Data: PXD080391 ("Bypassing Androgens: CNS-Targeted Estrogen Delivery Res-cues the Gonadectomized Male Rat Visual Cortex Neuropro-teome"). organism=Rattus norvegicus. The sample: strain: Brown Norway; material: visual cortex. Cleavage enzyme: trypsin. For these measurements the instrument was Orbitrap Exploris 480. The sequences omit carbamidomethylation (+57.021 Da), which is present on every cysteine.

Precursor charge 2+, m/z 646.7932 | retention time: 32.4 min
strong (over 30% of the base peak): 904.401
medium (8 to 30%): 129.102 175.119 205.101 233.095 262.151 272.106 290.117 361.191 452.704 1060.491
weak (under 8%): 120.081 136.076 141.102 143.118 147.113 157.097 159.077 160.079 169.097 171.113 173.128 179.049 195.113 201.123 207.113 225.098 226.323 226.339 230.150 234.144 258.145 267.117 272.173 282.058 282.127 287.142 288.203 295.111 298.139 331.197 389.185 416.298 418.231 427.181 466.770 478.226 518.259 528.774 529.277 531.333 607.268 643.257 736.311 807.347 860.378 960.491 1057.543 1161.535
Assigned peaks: [(175.119, "y1+ +R"), (262.151, "y2+ +S"), (478.226, "y4+ +TD"), (607.268, "y5+ +E"), (736.311, "y6+ +E"), (807.347, "y7+ +A"), (904.401, "y8+ +P"), (452.704, "y8++"), (1060.491, "y10+ +GV"), (1161.535, "y11+ +T"), (233.095, "b2+ +MT"), (290.117, "b3+ +G"), (389.185, "b4+ +V"), (272.106, "b3-H2O+"), (205.101, "a2+"), (361.191, "a4+"), (129.102, "GV-CO internal"), (141.102, "PA-CO internal"), (157.097, "GV internal"), (159.077, "TG internal"), (169.097, "PA internal"), (258.145, "TGV internal"), (298.139, "PAE internal"), (427.181, "PAEE internal"), (643.257, "PAEETD internal")]
Match: MTGVPAEETDSR
How sure: high
Mods: none; Calculated mass: 1291.5714 Da; Error: +0.3 ppm; Matched intensity: 81%; Bonds covered: 10 of 11; Protein: Oxidation resistance protein 1 (Oxr1, Q4V8B0); Protein positions: 297-308; Taxon: Rattus norvegicus; Precursor neutral mass: 1291.572 Da